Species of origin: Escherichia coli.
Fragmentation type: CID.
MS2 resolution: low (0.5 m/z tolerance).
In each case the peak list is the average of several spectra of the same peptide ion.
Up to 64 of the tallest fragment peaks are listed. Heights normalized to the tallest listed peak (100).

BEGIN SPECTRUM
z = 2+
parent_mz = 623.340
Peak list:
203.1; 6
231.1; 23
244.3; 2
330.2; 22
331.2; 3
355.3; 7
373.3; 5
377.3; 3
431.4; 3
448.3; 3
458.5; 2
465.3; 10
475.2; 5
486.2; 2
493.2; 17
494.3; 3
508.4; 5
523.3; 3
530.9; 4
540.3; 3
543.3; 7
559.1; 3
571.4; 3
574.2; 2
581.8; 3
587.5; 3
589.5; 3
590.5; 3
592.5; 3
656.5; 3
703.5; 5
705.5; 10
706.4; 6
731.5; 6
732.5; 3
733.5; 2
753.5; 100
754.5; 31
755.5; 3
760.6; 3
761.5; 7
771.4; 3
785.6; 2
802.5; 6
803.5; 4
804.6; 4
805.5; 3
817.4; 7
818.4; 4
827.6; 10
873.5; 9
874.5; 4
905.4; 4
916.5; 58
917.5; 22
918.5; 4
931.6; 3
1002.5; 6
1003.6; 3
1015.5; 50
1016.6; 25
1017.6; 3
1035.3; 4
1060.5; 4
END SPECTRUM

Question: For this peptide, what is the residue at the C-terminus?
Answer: Lysine, symbol K.

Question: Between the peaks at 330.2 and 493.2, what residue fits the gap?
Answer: Gap: 163.0 | Match: tyrosine (Y) | Residue mass: 163.1

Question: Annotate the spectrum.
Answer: 203.1: a2, 231.1: b2, 244.3: y2, 330.2: b3, 373.3: y3, 465.3: a4, 475.2: b4-H2O, 486.2: y4, 493.2: b4, 494.3: b4 isotope, 543.3: y5, 703.5: b6, 753.5: y7, 754.5: y7 isotope, 873.5: b8, 874.5: b8 isotope, 916.5: y8, 917.5: y8 isotope, 1002.5: b9, 1003.6: b9 isotope, 1015.5: y9, 1016.6: y9 isotope

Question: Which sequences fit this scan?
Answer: TEVYPIGIEPK 0.99